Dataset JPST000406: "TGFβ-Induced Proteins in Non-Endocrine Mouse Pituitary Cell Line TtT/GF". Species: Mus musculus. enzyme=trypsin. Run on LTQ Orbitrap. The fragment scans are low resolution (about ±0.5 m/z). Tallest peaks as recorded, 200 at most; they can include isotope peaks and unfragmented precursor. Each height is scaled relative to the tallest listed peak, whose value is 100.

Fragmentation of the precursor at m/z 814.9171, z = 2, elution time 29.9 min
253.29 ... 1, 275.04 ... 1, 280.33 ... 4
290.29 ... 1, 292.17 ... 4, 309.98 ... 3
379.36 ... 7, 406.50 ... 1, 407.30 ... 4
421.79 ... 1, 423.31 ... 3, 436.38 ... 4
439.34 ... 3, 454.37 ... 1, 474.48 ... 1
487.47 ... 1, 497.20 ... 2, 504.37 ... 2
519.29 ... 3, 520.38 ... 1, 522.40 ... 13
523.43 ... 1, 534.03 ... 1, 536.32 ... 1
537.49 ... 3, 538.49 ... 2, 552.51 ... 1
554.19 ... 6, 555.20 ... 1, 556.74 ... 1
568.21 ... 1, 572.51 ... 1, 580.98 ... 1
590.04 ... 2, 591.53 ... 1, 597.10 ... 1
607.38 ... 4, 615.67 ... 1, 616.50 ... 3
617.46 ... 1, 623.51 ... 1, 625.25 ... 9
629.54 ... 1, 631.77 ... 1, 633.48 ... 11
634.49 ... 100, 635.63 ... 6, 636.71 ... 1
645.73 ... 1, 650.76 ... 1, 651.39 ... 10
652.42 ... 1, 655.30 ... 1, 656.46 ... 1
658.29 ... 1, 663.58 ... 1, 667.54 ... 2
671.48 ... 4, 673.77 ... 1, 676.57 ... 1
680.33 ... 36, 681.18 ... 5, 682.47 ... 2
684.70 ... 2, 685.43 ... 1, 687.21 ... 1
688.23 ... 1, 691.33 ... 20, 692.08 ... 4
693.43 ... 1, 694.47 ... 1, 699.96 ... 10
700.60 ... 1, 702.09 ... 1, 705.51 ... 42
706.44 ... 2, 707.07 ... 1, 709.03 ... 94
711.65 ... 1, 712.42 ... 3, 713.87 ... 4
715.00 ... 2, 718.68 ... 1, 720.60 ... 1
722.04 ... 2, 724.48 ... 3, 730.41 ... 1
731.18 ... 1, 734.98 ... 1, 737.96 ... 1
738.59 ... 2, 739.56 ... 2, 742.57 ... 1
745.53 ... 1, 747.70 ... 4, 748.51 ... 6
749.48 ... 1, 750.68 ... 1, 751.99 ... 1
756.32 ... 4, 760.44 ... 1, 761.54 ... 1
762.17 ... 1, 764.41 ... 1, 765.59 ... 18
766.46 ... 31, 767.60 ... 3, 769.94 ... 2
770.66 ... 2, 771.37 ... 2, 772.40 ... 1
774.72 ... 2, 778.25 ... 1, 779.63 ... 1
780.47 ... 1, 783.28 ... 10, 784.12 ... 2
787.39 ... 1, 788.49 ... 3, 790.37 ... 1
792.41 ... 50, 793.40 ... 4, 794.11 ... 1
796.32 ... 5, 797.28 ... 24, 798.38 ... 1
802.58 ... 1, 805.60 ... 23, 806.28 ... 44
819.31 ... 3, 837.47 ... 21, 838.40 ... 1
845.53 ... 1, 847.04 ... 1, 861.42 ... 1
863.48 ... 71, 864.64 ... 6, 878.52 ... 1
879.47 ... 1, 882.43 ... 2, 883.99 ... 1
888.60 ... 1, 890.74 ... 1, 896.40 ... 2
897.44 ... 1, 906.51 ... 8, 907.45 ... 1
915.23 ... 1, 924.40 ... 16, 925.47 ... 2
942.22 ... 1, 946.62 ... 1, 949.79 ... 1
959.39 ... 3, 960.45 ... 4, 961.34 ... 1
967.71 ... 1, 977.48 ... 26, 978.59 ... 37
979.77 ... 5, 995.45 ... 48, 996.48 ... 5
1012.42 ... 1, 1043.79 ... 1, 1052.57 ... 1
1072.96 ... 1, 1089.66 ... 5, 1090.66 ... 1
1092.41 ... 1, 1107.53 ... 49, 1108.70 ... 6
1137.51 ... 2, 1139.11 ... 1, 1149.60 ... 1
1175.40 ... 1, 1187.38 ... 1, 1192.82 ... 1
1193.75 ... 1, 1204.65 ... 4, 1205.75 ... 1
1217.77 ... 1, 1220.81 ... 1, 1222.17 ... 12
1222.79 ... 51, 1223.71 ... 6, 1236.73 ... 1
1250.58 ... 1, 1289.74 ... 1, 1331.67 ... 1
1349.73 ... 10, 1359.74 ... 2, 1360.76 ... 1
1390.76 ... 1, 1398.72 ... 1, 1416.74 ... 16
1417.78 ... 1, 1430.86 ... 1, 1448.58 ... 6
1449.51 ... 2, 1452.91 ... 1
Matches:
#1 VIGHDEDASAPTGVVR[+6.0201]	near certain
PTMs: a heavy SILAC label on R16
Chemical formula: C62[13C]6H111N21O25
Calculated monoisotopic mass: 1627.8261 Da
Precursor mass error: -4.0 ppm
Backbone bonds with an ion: 14 of 15
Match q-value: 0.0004
Residues the ladder does not order: G13-V14
Annotated peaks: 280.33 [y2] | 407.30 [b4] | 436.38 [y4] | 504.37 [b5-H2O] | 519.29 [y5-H2O] | 520.38 [y5-H2O M+1] | 522.40 [b5] | 523.43 [b5 M+1] | 537.49 [y5] | 616.50 [y6-H2O] | 617.46 [y6-H2O M+1] | 633.48 [b6-H2O] | 634.49 [y6] | 635.63 [y6 M+1] | 651.39 [b6] | 652.42 [b6 M+1] | 680.33 [y13++] | 699.96 [y14-H2O++] | 705.51 [y7] | 706.44 [y7 M+1] | 709.03 [y14++] | 748.51 [b7-H2O] | 749.48 [b7-H2O M+1] | 765.59 [y15++] | 766.46 [b7] | 767.60 [b7 M+1] | 792.41 [y8] | 793.40 [y8 M+1] | 806.28 [prec-H2O++] | 819.31 [b8-H2O] | 837.47 [b8] | 838.40 [b8 M+1] | 863.48 [y9] | 864.64 [y9 M+1] | 906.51 [b9-H2O] | 907.45 [b9-H2O M+1] | 924.40 [b9] | 925.47 [b9 M+1] | 960.45 [y10-H2O] | 961.34 [y10-H2O M+1] | 977.48 [b10-H2O] | 978.59 [y10] | 979.77 [y10 M+1] | 995.45 [b10] | 996.48 [b10 M+1] | 1089.66 [y11-H2O] | 1090.66 [y11-H2O M+1] | 1107.53 [y11] | 1108.70 [y11 M+1] | 1204.65 [y12-H2O] | 1205.75 [y12-H2O M+1] | 1222.79 [y12] | 1223.71 [y12 M+1] | 1349.73 [b14] | 1359.74 [y13] | 1360.76 [y13 M+1] | 1416.74 [y14] | 1417.78 [y14 M+1] | 1448.58 [b15] | 1449.51 [b15 M+1]